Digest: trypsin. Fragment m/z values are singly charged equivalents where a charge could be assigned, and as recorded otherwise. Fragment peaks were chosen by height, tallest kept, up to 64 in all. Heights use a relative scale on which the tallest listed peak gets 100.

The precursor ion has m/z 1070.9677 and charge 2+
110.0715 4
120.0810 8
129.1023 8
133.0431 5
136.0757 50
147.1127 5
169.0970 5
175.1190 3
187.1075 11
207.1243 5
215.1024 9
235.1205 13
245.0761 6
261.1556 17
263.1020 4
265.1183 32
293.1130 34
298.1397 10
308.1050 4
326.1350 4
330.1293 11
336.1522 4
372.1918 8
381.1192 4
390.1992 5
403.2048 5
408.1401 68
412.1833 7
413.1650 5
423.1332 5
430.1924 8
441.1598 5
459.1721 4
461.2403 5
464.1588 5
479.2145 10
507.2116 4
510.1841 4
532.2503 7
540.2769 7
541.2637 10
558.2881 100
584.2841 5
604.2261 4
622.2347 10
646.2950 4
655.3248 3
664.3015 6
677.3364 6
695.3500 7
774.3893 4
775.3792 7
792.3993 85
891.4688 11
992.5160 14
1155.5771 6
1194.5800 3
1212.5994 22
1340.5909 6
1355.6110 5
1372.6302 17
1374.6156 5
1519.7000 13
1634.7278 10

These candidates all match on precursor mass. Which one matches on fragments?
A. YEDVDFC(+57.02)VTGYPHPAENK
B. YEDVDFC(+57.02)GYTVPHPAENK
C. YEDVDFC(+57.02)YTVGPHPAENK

It's B: YEDVDFC(+57.02)GYTVPHPAENK. Count of matched b and y ions: 15 for A, 18 for B and 15 for C.

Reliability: 99%
Peaks accounted for: y1 at 147.1127, y2 at 261.1556, y3 at 390.1992, y4 at 461.2403, y5 at 558.2881, y6 at 695.3500, y7 at 792.3993, y8 at 891.4688, y9 at 992.5160, y10 at 1155.5771, y11 at 1212.5994, y12 at 1372.6302, y13 at 1519.7000, y14 at 1634.7278, b2 at 293.1130, b3 at 408.1401, b4 at 507.2116, b5 at 622.2347, y1-H2O at 129.1023, y3-H2O at 372.1918, y5-H2O at 540.2769, y5-NH3 at 541.2637, y6-H2O at 677.3364, y7-H2O at 774.3893, y7-NH3 at 775.3792, y11-H2O at 1194.5800, y12-NH3 at 1355.6110, b5-H2O at 604.2261, a2 at 265.1183, a4 at 479.2145, int(PA) at 169.0970, int(DV-CO) at 187.1075, int(PH-CO) at 207.1243, int(DV) at 215.1024, int(PH) at 235.1205, int(ED) at 245.0761, int(DF) at 263.1020, int(PAE) at 298.1397, int(FC(+57.02)) at 308.1050, int(DVD) at 330.1293, int(C(+57.02)GY) at 381.1192, int(PHPA) at 403.2048, int(PAEN) at 412.1833, int(DFC(+57.02)) at 423.1332, int(EDVD) at 459.1721, int(PHPAE) at 532.2503, int(PHPAEN) at 646.2950, H immonium at 110.0715, F immonium at 120.0810, C(cam) immonium at 133.0431, Y immonium at 136.0757